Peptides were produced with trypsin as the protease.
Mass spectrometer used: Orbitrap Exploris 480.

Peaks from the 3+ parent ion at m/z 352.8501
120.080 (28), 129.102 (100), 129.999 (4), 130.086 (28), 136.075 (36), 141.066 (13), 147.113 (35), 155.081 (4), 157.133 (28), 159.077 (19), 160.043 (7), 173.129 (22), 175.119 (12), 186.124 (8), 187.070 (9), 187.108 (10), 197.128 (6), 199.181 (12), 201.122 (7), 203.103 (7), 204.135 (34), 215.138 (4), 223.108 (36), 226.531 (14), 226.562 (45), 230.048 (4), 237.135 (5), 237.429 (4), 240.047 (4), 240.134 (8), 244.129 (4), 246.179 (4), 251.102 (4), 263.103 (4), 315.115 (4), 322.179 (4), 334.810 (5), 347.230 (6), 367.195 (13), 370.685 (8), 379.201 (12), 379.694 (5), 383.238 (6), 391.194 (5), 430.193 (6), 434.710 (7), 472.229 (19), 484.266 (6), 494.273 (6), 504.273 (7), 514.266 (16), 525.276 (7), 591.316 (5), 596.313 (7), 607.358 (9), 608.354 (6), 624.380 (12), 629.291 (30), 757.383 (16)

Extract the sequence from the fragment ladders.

Precursor at m/z 352.8501 and 3+, hence neutral mass 1055.528 Da.

Reading the y ions from the C-terminus, with water plus a proton (19.018) as the start:
y1 147.113: +128.095 = K
y2 204.135: +57.022 = G
y3 367.195: +163.060 = Y
y4 514.266: +147.071 = F
y5 629.291: +115.025 = D
y6 757.383: +128.092 = K
Last y ion to MH+: 299.15 = a gap that could be L/I + W

Reading, N- to C-terminus: <299.15>KDFYGK (unresolved stretches are given as masses).

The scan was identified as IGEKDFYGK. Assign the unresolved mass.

299.15: IGE, 299.148 by calculation
Its calculated mass is 1055.529 Da, and the precursor gives 1055.528.

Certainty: 0.99
Annotation: [(120.080, "imm F"), (129.102, "y1-H2O"), (130.086, "y1-NH3"), (136.075, "imm Y"), (147.113, "y1"), (186.124, "y2-H2O"), (187.108, "y2-NH3"), (204.135, "y2"), (367.195, "y3"), (370.685, "y6-NH3^2+"), (379.201, "y6^2+"), (430.193, "int. GEKD"), (434.710, "y7-H2O^2+"), (472.229, "y8^2+"), (514.266, "y4"), (629.291, "y5"), (757.383, "y6")]